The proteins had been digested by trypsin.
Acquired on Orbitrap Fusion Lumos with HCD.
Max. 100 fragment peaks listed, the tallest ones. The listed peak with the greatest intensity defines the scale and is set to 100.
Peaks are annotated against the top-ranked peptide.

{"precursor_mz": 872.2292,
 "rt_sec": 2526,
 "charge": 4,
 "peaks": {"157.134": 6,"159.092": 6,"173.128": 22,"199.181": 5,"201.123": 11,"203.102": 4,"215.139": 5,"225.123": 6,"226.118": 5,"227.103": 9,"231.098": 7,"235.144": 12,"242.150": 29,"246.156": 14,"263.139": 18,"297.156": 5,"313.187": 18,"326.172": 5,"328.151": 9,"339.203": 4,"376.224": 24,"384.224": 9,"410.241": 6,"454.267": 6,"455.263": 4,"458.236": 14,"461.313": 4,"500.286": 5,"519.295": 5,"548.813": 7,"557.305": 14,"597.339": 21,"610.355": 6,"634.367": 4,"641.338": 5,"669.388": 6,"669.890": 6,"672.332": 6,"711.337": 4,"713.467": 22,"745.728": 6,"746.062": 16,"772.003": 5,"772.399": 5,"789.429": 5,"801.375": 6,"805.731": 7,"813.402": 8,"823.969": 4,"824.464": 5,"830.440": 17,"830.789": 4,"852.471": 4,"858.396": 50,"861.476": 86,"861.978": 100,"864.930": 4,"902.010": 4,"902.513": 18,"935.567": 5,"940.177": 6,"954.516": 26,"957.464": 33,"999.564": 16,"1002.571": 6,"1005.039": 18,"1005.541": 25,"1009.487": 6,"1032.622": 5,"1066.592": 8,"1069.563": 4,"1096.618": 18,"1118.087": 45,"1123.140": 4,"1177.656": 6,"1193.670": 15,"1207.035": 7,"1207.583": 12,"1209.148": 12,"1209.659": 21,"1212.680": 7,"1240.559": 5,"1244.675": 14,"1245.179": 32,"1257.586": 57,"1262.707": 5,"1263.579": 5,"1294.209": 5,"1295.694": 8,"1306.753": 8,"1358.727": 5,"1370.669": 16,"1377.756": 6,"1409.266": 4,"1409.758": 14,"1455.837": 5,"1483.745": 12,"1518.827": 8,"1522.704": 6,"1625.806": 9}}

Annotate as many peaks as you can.
225.12 (b2-NH3); 242.15 (b2); 313.19 (b3); 326.17 (int. PDL); 384.22 (b4); 410.24 (int. PPSK); 454.27 (int. KPDL); 455.26 (b5); 500.29 (y9^2); 519.30 (y4); 548.81 (y10^2); 597.34 (y11^2); 669.39 (b7); 823.97 (y15^2); 824.46 (y15^2 iso1); 902.01 (y17^2); 902.51 (y8); 935.57 (y9-CH4SO); 999.56 (y9); 1032.62 (y10-CH4SO); 1066.59 (y20^2); 1096.62 (y10); 1123.14 (y21^2); 1193.67 (y11); 1209.15 (y23^2); 1209.66 (y23^2 iso1); 1212.68 (y24-CH4SO^2); 1244.68 (y24^2); 1245.18 (y24^2 iso1); 1294.21 (y25^2); 1306.75 (y12); 1358.73 (y26^2); 1409.27 (y27^2); 1518.83 (y14)

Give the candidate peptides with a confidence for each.
- LQAAATLTEVAN[+0.9840]GIESLGVKPDLPPPPSKAPM[+15.9949]KK, 0.95

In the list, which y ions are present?
y4, y8, y9, y10, y11, y12, y14, y15, y17, y20, y21, y23, y24, y25, y26 and y27.

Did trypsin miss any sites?
The enzyme failed to cut after K29 and K33, giving a count of 2.

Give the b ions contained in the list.
b2, b3, b4, b5 and b7.